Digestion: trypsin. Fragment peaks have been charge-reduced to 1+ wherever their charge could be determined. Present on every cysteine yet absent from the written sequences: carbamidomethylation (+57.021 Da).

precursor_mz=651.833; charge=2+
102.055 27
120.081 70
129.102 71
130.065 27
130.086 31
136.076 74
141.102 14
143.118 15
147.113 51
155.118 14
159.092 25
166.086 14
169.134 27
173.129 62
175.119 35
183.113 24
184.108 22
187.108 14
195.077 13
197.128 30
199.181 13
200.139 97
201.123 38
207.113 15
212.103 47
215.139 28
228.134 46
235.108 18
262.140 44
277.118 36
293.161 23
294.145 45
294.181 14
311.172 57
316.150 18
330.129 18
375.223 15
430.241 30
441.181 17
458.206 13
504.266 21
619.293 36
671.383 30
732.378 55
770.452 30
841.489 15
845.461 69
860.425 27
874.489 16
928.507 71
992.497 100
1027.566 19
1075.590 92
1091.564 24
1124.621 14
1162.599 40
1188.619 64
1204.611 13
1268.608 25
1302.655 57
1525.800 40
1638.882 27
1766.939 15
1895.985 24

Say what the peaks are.
147.113,y1 +K
262.140,y2 +D
375.223,y3 +I
504.266,y4 +E
619.293,y5 +D
732.378,y6 +L
845.461,y7 +L
992.497,y8 +M(+15.99)
1091.564,y9 +V
1188.619,y10 +P
212.103,b2 +NP
311.172,b3 +V
458.206,b4 +M(+15.99)
129.102,y1-H2O
130.086,y1-NH3
1027.566,y9-CH4SO
1124.621,y10-CH4SO
195.077,b2-NH3
293.161,b3-H2O
294.145,b3-NH3
441.181,b4-NH3
184.108,a2
1302.655,precursor
102.055,immonium E

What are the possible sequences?
* NPVM(+15.99)LLDEIDK 0.99

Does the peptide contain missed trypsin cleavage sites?
Zero missed sites.

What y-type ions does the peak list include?
y1, y2, y3, y4, y5, y6, y7, y8, y9 and y10.

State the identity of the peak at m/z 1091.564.
Ion: y9. m/z: 1091.564. Corresponds to the last 9 residues (VMLLDEIDK), charge 1+.